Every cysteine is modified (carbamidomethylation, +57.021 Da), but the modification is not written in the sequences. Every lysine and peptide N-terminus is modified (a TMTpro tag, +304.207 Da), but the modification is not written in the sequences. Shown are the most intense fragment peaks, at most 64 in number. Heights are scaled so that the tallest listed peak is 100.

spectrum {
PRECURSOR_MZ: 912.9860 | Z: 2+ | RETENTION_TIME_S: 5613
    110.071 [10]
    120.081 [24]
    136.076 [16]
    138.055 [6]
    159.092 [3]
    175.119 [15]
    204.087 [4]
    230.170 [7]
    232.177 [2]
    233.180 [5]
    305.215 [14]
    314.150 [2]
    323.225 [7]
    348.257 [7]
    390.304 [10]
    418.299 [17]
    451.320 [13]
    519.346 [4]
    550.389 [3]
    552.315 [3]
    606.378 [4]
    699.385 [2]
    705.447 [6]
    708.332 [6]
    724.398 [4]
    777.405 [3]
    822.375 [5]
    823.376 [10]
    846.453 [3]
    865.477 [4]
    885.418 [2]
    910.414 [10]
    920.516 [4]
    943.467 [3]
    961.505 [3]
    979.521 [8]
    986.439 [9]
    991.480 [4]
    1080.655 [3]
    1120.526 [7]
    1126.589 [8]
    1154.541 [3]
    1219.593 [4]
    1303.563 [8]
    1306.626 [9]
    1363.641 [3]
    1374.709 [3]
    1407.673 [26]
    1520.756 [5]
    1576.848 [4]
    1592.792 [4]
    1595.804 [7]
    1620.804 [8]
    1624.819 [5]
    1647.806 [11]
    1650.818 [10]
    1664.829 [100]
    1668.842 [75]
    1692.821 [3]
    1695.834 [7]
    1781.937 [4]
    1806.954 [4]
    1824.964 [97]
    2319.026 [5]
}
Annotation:
175.119  y1+
552.315  y4+
699.385  y5+
846.453  y6+
1120.526  y8+
1219.593  y9+
1306.626  y10+
1407.673  y11+
418.299  b1+
519.346  b2+
606.378  b3+
705.447  b4+
865.477  b5+
979.521  b6+
1126.589  b7+
1374.709  b9+
943.467  y7-NH3+
961.505  b6-H2O+
1520.756  b10-NH3+
390.304  a1+
1824.964  precursor+
120.081  Imm-F
136.076  Imm-Y
305.215  tag ion
Proposed peptides: {"ITSVCNFFTYIR": "99%"}
Modified residues: only the fixed ones; Calculated mass: 1823.9565 Da; Source protein: Rab-3A-interacting protein (Rab3ip, Q62739); Residues: 411-422; Species: Rattus norvegicus; Neutral mass: 1823.957 Da; Stretches of unproven order: Y10-I11

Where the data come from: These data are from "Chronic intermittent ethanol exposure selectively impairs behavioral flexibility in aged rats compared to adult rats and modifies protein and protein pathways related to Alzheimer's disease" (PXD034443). Species: Rattus norvegicus. Sample details: material: hippocampus; time: aged (70 weeks old at start); tmt mix: ethanol gavage and water gavage rats; fraction: 24. Proteins were subjected to digestion with trypsin. Acquisition was done on Q Exactive HF.